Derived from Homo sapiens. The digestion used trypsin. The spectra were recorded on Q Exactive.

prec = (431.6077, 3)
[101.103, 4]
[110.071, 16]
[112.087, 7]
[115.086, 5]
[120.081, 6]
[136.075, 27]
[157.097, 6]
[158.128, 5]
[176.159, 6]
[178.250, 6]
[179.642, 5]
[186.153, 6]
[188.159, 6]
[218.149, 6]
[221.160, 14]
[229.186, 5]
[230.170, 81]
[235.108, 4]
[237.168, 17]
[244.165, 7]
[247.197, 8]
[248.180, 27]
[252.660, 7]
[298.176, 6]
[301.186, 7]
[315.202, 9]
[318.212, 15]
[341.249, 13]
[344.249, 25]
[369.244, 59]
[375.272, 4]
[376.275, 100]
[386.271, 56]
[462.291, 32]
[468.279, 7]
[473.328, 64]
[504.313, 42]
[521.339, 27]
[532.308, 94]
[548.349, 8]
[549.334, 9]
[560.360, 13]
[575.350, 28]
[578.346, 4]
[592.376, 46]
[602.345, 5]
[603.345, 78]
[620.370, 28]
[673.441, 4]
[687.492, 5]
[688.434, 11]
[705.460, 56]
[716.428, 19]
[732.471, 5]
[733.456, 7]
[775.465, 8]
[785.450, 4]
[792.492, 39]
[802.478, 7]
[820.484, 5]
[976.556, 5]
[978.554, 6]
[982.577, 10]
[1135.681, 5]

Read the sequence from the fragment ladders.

In neutral form, the 3+ precursor at m/z 431.6077 has a mass of 1291.801 Da.

Reading the y ions from the C-terminus, with water plus a proton (19.018) as the start:
y1 376.275: +357.257 = K(+229.16)
y2 473.328: +97.053 = P
y3 560.360: +87.032 = S
y4 673.441: +113.081 = L/I
Delta mass, final y ion to intact peptide (MH+): 619.37 = an unresolved gap

b series, N-terminal residue first, counted from a proton (1.007):
b1 386.271: +385.264 = R with the terminal +229.16
b2 549.334: +163.063 = Y
b3 620.370: +71.036 = A
b4 733.456: +113.086 = L/I
b5 820.484: +87.028 = S
Final b -> MH+ less water: 454.31 = maybe K(+229.16) + P; order not shown

The match is (+229.16)-RYALSPK(+229.16) (calculated mass 1291.802 Da). Telling L from I takes more than these masses.

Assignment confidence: near certain
Fragment assignments: R-NH3 immonium 112.087 | Y immonium 136.075 | intact tag 230.170 | internal-YA 235.108 | y2^2 237.168 | internal-LSP 298.176 | y1 376.275 | b1 386.271 | y2 473.328 | a2 521.339 | b2-NH3 532.308 | b2 549.334 | y3 560.360 | a3 592.376 | b3-NH3 603.345 | b3 620.370 | y4 673.441 | a4 705.460 | b4-NH3 716.428 | b4 733.456 | a5 792.492 | b5-H2O 802.478 | b5 820.484